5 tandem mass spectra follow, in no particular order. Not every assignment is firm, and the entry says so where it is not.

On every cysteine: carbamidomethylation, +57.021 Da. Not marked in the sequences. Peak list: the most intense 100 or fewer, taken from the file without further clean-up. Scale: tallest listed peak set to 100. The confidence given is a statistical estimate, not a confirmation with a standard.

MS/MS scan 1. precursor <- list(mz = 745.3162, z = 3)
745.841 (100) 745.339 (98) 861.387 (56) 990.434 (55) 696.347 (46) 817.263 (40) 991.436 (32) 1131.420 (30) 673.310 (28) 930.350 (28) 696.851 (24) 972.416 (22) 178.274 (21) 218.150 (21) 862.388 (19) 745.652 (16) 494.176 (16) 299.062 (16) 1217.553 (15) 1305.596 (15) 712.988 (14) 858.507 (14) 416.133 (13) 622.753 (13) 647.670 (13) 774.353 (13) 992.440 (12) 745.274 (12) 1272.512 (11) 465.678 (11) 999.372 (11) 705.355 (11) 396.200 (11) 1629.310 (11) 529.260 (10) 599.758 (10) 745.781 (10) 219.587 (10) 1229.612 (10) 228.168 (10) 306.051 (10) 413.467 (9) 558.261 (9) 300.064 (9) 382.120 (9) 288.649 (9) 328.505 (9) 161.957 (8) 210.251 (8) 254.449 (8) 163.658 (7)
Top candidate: RSS[Phospho]T[Phospho]PQISNIESTGSGGMHK
Confidence: tentative
Could also be: RS[Phospho]ST[Phospho]PQISNIESTGSGGMHK (doubtful); RS[Phospho]S[Phospho]TPQISNIESTGSGGMHK (doubtful)
Neutral mass: 2232.927 Da
Ion assignments for the leading candidate:
529.260 → y5
673.310 → y7
774.353 → y8
861.387 → y9
990.434 → y10
1217.553 → y12
817.263 → b6
930.350 → b7
465.678 → b7(2+)
1131.420 → b9
622.753 → b10(2+)
972.416 → y10-H2O
494.176 → b4-H3PO4
999.372 → b8-H2O
862.388 → y9+i
991.436 → y10+i
992.440 → y10+2i

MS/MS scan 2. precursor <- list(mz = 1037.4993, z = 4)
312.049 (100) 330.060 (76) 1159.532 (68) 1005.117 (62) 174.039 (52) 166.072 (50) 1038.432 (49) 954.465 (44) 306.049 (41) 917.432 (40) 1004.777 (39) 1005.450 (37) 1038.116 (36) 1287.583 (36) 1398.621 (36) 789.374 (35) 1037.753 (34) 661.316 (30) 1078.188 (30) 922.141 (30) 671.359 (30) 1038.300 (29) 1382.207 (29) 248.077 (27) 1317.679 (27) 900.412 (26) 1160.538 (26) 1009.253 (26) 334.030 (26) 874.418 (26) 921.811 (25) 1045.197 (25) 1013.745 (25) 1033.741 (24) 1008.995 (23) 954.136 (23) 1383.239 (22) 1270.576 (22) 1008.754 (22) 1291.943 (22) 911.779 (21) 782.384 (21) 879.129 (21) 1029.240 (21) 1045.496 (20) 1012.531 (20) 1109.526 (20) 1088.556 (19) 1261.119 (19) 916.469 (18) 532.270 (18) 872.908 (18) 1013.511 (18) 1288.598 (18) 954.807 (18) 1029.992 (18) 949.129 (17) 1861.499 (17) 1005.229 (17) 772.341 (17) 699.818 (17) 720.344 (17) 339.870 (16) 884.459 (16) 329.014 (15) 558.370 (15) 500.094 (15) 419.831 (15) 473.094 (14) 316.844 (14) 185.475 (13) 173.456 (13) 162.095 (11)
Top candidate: unassigned
Neutral mass: 4145.968 Da

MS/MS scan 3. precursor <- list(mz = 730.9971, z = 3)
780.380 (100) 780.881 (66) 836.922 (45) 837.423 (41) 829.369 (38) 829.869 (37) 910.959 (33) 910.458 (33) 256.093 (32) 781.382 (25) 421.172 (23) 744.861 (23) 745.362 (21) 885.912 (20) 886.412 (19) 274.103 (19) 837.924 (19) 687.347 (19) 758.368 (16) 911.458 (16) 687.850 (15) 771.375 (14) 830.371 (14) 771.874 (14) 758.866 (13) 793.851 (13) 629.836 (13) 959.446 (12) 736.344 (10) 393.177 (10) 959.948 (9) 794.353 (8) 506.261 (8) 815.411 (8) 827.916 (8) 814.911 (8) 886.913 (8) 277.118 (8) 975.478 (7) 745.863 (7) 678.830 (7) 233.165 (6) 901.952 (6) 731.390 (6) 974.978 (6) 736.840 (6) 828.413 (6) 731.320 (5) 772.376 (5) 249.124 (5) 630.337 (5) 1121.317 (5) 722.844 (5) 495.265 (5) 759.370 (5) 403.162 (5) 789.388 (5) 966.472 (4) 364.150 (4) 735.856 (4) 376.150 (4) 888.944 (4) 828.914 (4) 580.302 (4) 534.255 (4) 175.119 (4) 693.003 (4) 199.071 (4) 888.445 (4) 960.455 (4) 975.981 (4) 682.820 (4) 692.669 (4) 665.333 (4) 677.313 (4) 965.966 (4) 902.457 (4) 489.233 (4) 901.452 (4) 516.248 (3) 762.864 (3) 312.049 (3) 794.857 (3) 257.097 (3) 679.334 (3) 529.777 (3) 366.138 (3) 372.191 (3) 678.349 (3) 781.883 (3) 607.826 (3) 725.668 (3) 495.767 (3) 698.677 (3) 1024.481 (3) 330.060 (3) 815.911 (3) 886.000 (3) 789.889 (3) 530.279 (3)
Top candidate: GSEFIADDVTS[Phospho]NKSNNTRR
Confidence: fairly confident
Could also be: GSEFIADDVT[Phospho]SNKSNNTRR (doubtful)
Precursor error: -0.4 ppm; Neutral mass: 2189.969 Da
Ion assignments for the leading candidate:
175.119 → y1
495.265 → y8(2+)
678.830 → y11(2+)
736.344 → y12(2+)
793.851 → y13(2+)
829.369 → y14(2+)
885.912 → y15(2+)
959.446 → y16(2+)
274.103 → b3
421.172 → b4
534.255 → b5
529.777 → y9-H3PO4(2+)
580.302 → y10-H3PO4(2+)
629.836 → y11-H3PO4(2+)
687.347 → y12-H3PO4(2+)
744.861 → y13-H3PO4(2+)
780.380 → y14-H3PO4(2+)
836.922 → y15-H3PO4(2+)
910.458 → y16-H3PO4(2+)
974.978 → y17-H3PO4(2+)
256.093 → b3-H2O
403.162 → b4-H2O
516.248 → b5-H2O
393.177 → a4
506.261 → a5
249.124 → int EF-CO
277.118 → int EF
364.150 → int SEF
257.097 → b3-H2O+i
495.767 → y8(2+)+i
530.279 → y9-H3PO4(2+)+i
630.337 → y11-H3PO4(2+)+i
679.334 → y11(2+)+i
687.850 → y12-H3PO4(2+)+i
736.840 → y12(2+)+i
745.362 → y13-H3PO4(2+)+i
745.863 → y13-H3PO4(2+)+2i
780.881 → y14-H3PO4(2+)+i
781.382 → y14-H3PO4(2+)+2i
781.883 → y14-H3PO4(2+)+3i
794.353 → y13(2+)+i
794.857 → y13(2+)+2i
829.869 → y14(2+)+i
830.371 → y14(2+)+2i
837.423 → y15-H3PO4(2+)+i
837.924 → y15-H3PO4(2+)+2i
886.412 → y15(2+)+i
886.913 → y15(2+)+2i
910.959 → y16-H3PO4(2+)+i
911.458 → y16-H3PO4(2+)+2i
959.948 → y16(2+)+i
960.455 → y16(2+)+2i
975.478 → y17-H3PO4(2+)+i
975.981 → y17-H3PO4(2+)+2i

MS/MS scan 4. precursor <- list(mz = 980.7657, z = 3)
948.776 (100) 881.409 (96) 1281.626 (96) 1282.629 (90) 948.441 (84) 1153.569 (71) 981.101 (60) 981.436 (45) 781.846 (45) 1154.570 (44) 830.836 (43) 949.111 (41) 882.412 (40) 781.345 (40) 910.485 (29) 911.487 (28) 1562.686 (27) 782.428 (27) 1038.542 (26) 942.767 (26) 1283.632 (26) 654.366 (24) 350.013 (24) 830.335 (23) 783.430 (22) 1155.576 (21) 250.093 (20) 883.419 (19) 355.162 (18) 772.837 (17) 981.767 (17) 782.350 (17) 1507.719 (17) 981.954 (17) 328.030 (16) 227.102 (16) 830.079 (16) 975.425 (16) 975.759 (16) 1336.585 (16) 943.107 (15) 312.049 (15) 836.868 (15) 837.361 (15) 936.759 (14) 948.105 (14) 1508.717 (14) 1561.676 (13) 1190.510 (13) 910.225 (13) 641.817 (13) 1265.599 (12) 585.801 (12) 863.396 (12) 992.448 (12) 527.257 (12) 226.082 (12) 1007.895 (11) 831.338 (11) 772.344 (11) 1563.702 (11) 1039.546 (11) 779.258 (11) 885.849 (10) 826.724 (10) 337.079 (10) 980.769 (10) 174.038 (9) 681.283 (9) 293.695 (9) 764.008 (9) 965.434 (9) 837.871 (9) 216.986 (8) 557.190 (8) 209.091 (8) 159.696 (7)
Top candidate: no peptide assigned
Neutral mass: 2939.275 Da

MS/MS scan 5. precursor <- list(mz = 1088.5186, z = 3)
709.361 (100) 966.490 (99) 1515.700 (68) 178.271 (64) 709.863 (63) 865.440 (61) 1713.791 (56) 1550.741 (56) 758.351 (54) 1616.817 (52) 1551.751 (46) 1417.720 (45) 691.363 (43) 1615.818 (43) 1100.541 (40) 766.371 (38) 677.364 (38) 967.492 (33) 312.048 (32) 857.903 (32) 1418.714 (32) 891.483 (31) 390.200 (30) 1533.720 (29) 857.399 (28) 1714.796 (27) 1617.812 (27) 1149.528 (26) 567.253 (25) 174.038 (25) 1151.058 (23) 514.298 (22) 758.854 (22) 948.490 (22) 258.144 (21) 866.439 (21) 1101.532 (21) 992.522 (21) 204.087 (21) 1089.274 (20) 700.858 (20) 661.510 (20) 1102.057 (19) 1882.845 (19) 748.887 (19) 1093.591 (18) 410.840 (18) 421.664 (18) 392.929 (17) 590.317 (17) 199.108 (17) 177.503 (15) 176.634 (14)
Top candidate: none found
Neutral mass: 3262.534 Da

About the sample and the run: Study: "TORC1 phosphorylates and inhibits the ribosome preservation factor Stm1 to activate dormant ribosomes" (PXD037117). The study covers Saccharomyces cerevisiae and Homo sapiens. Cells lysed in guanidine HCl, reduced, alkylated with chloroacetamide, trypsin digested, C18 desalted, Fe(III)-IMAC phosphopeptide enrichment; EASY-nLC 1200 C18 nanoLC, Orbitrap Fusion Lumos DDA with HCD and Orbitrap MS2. The peptides were measured on Orbitrap Fusion Lumos.